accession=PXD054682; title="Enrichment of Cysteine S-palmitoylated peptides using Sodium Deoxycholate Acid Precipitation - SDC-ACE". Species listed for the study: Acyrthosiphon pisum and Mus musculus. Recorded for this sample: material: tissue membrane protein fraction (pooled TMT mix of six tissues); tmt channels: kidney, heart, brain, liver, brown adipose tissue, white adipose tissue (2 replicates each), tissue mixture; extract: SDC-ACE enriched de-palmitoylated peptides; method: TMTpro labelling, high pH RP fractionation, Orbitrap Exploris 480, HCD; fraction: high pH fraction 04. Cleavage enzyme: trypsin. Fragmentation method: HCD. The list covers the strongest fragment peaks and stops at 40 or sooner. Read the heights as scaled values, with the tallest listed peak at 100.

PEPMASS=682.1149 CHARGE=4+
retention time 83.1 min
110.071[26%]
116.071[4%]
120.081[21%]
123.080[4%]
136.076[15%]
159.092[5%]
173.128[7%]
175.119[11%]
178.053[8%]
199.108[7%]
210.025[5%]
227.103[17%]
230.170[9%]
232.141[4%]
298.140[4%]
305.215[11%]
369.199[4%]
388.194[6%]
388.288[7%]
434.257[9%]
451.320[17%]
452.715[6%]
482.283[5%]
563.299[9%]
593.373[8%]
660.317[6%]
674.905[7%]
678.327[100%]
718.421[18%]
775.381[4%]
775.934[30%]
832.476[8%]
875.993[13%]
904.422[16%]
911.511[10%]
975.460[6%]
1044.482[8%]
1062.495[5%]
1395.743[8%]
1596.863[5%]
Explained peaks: 110.07 Imm-H; 136.08 Imm-Y; 175.12 y1; 199.11 int. PE-CO; 227.10 int. PE; 232.14 y2; 298.14 int. PEA; 305.22 whole tag; 369.20 y3; 434.26 b1; 482.28 y4; 563.30 b2; 593.37 y8++; 660.32 b3-H2O; 674.91 y9++; 678.33 b3; 718.42 y10++; 775.38 b4; 775.93 y11++; 832.48 y12++; 875.99 y13++; 904.42 b5; 911.51 y14++; 975.46 b6; 1044.48 b7-H2O; 1062.50 b7
Proposed peptides:
  [+304.2071]-EEDPEASIDSYAK[+304.2071]SLLHGR [secure]
Modified residues: a TMTpro tag on the N-terminus and a TMTpro tag on K13
Formula: C106[13C]14H191N27[15N]4O40
Precursor error: +3.3 ppm
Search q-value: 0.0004
Protein: Carnitine O-palmitoyltransferase 1, liver isoform (Cpt1a, P97742)
Organism: Mus musculus
Residues the ladder does not order: A12-L15